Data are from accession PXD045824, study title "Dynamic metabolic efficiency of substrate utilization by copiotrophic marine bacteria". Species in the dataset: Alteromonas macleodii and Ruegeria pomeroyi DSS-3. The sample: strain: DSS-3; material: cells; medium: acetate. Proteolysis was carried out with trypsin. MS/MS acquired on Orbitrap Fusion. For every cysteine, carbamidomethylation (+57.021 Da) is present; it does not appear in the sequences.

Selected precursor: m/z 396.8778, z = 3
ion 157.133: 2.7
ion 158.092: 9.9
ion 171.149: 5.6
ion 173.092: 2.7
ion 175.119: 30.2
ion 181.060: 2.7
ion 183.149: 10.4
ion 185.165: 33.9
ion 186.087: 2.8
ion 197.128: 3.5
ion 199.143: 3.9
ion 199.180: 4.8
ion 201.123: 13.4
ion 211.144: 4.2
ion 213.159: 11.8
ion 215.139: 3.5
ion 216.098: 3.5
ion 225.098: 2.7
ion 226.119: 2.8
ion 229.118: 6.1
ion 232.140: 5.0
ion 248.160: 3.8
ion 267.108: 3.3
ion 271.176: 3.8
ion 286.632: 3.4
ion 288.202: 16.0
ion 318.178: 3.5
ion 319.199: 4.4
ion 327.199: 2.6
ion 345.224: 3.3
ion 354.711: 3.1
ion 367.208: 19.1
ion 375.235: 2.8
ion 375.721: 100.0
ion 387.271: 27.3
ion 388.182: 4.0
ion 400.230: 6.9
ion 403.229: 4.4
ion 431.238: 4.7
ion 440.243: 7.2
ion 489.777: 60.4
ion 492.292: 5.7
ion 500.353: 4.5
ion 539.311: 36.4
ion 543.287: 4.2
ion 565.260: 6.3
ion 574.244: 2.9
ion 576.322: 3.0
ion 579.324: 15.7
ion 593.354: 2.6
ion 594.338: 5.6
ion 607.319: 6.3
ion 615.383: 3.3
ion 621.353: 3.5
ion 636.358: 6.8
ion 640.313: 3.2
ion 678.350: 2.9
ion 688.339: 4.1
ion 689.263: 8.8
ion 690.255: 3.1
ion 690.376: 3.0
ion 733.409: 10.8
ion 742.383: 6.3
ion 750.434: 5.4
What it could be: {"SGKDGEDIVLR": "99%"}
Modified residues: none | Error: -2.6 ppm | Share of listed intensity explained: 17% | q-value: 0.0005 | Protein: GTPase Obg (obg, Q5LRY4) | Measured neutral mass: 1187.612 Da
Assignments: 158.092 -> y1-NH3; 175.119 -> y1; 271.176 -> y2-NH3; 288.202 -> y2; 387.271 -> y3; 388.182 -> b4; 500.353 -> y4; 574.244 -> b6; 615.383 -> y5